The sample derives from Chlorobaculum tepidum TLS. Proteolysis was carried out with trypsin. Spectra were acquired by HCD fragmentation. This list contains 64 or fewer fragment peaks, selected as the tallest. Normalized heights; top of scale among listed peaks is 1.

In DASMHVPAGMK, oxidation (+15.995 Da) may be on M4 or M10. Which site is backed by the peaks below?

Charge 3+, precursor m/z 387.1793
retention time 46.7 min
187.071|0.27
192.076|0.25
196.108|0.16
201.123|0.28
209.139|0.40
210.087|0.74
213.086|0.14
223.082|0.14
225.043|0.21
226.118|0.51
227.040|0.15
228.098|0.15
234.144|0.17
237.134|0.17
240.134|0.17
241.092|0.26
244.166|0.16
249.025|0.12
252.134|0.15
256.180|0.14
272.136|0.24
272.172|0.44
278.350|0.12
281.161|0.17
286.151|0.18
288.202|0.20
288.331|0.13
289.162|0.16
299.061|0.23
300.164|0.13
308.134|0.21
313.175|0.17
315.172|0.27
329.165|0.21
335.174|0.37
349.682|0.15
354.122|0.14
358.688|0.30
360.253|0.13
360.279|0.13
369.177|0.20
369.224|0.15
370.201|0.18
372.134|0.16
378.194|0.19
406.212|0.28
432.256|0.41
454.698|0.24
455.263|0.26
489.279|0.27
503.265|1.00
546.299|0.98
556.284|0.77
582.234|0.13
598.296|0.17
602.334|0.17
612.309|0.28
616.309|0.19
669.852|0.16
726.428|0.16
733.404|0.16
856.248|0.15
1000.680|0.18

The site is M4, that is, DASM(+15.99)HVPAGMK. With the modification on M4 there is a fit to y(3) at 335.174, y(4) at 406.212 and y(5) at 503.265; with it on M10 there is not.

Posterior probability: 99%
What each peak is: 503.27 [y(5)] | 335.17 [y(3)] | 406.21 [y(4)] | 187.07 [b(2)] | 370.20 [y(7)^2+] | 602.33 [y(6)] | 252.13 [y(5)^2+]